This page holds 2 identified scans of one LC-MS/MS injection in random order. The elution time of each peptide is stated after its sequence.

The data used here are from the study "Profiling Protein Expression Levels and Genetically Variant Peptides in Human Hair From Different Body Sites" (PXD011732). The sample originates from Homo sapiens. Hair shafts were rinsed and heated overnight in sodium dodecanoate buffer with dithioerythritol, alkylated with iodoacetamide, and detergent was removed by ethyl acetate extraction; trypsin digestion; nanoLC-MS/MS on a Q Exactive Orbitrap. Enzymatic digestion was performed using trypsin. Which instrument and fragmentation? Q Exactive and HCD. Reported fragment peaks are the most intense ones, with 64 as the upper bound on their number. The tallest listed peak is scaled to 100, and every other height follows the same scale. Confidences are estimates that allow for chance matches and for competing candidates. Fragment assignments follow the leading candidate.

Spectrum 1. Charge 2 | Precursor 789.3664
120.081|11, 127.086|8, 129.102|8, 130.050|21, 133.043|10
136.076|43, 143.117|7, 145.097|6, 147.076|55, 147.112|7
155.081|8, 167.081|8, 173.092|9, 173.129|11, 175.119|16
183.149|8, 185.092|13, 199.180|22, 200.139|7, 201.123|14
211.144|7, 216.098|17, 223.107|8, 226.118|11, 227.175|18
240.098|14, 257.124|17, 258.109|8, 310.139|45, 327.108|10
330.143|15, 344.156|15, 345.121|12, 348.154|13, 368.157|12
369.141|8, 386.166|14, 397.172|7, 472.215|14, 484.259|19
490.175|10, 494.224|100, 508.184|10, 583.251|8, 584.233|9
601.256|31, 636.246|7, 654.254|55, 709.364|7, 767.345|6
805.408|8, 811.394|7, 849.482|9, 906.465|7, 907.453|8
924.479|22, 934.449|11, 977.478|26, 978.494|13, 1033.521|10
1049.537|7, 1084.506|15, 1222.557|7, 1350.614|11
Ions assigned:
ion	m/z
y1	147.076
y2	310.139
y3	397.172
y4	494.224
y5	654.254
y6	767.345
y8	977.478
b2	216.098
b3	344.156
b4	472.215
b5	601.256
b7	811.394
b8	924.479
b9	1084.506
y1-NH3	130.050
y5-H2O	636.246
b5-H2O	583.251
b5-NH3	584.233
b8-H2O	906.465
b8-NH3	907.453
int. PS-H2O	167.081
int. PL-CO	183.149
int. PS	185.092
int. LL-CO	199.180
int. PL	211.144
int. LL	227.175
int. QE-H2O	240.098
int. QQ	257.124
int. QE	258.109
int. PSY-H2O	330.143
int. C(cam)PS	345.121
int. PSY	348.154
int. QQE-H2O	368.157
int. QQE	386.166
int. PLLC(cam)	484.259
int. C(cam)PSY	508.184
imm C(cam)	133.043
imm Y	136.076
Possible peptides:
1. SQQQEPLLC(cam)PSYQ (prob. 99%)
RT (min): 59.2

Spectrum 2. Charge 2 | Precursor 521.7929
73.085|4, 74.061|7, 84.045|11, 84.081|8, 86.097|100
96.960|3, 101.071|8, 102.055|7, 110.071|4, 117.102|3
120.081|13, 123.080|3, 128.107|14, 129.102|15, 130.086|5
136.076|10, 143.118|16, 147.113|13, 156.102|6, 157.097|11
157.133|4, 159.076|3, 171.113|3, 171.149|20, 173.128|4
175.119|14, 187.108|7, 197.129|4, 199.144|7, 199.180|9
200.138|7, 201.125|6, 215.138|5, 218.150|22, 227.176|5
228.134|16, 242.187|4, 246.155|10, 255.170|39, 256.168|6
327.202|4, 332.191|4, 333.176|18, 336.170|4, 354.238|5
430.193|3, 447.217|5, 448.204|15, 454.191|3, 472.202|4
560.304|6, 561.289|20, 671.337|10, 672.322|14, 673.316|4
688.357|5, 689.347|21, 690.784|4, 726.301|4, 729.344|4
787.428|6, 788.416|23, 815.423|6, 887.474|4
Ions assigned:
ion	m/z
y1	147.113
y2	218.150
y3	332.191
y4	447.217
y5	560.304
y6	689.347
y7	788.416
y8	887.474
b1	156.102
b2	255.170
b3	354.238
y1-H2O	129.102
y1-NH3	130.086
y2-H2O	200.138
y2-NH3	201.125
y4-NH3	430.193
y6-H2O	671.337
y6-NH3	672.322
y6-H2O++	336.170
a1	128.107
a2	227.176
int. VV-CO	171.149
int. VV	199.144
int. EIDN	472.202
imm E-H2O	84.045
imm K-NH3	84.081
imm L/I	86.097
imm E	102.055
Possible peptides:
1. (ac)-LVVEIDNAK (prob. 85%)
2. something else (prob. 15%)
RT (min): 67.4